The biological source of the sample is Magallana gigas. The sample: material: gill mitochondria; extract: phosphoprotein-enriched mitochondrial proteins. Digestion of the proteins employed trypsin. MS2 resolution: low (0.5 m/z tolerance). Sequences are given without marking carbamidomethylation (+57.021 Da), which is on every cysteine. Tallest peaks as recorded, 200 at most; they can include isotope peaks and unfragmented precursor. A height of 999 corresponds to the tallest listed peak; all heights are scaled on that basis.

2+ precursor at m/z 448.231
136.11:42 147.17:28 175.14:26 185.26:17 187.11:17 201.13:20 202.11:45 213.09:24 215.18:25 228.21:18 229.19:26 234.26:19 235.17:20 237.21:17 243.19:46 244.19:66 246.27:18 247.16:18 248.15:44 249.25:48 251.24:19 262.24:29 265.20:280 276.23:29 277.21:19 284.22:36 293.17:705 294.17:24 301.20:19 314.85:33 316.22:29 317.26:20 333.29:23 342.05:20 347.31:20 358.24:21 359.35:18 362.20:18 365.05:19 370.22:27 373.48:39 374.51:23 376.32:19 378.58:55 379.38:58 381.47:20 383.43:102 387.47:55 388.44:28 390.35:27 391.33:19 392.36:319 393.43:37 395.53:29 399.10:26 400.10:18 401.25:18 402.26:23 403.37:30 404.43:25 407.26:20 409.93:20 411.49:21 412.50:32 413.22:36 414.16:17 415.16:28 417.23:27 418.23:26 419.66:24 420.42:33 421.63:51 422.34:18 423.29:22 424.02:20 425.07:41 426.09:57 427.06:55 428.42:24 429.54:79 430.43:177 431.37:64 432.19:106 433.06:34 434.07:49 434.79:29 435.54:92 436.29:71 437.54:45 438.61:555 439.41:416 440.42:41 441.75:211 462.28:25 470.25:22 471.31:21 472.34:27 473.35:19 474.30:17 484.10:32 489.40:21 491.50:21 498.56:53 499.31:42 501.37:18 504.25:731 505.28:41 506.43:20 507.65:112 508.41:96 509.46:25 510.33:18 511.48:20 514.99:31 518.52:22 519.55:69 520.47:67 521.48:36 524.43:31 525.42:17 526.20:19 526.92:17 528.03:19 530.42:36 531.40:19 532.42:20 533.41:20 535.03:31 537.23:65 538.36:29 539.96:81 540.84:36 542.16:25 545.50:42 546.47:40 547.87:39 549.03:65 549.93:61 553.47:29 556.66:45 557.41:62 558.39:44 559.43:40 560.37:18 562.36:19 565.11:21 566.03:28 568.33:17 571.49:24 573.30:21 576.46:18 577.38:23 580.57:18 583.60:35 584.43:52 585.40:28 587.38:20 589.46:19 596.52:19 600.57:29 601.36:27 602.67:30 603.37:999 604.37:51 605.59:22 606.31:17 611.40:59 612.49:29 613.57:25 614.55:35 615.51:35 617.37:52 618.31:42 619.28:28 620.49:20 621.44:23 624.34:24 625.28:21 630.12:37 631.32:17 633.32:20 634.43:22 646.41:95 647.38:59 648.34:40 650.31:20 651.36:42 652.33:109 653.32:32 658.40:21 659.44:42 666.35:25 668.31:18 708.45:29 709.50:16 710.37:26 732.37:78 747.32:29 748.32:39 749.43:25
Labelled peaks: 147.17 y1 +K, 244.19 y2 +P, 407.26 y3 +Y, 504.25 y4 +P, 603.37 y5 +V, 293.17 b2 +YE, 392.36 b3 +V, 652.33 b5 +PY, 265.20 a2, 393.43 b3 M+1, 505.28 y4 M+1, 604.37 y5 M+1, 653.32 b5 M+1
ID: YEVPYPK (0.90)
Chemical formula: C44H62N8O12 | Theoretical neutral mass: 894.4487 Da | Matched intensity: 32% | Precursor neutral mass: 894.447 Da